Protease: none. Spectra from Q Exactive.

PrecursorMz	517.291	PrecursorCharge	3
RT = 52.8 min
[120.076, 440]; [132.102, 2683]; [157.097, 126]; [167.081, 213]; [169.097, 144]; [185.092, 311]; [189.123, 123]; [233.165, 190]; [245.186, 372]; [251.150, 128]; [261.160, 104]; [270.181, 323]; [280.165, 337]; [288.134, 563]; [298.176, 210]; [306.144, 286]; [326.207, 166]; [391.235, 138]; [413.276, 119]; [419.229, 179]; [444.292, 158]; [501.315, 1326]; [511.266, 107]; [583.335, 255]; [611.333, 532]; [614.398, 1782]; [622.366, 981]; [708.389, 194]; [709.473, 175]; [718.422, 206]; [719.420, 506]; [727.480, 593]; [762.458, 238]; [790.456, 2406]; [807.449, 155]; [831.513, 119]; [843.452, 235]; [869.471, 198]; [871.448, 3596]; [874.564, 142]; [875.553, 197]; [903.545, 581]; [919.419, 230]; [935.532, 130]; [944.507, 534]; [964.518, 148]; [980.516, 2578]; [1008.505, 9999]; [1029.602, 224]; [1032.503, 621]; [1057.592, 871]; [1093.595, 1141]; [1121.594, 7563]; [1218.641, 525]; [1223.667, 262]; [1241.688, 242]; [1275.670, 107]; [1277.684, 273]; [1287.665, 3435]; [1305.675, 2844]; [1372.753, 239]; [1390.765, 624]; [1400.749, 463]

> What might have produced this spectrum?
1. M(ox)PRPLPYHLPSIL, probability 0.99

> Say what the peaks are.
y1	132.102
y2	245.186
int. HL	251.150
int. LPS-H2O	280.165
int. LPS	298.176
int. LPYH	511.266
a5	583.335
b5	611.333
b6	708.389
b7-CH4SO	807.449
a7	843.452
b7	871.448
b8-CH4SO	944.507
a8	980.516
b8	1008.505
b9-CH4SO	1057.592
a9	1093.595
b9	1121.594
b10	1218.641
a11	1277.684
b11-H2O	1287.665
b11	1305.675
b12-H2O	1400.749
Looks chimeric with: SPRPALPALL, charge 2, m/z 517.82; its peaks: b2 185.092, y4 413.276, b6 622.366, b7 719.420, b8 790.456, b9 903.545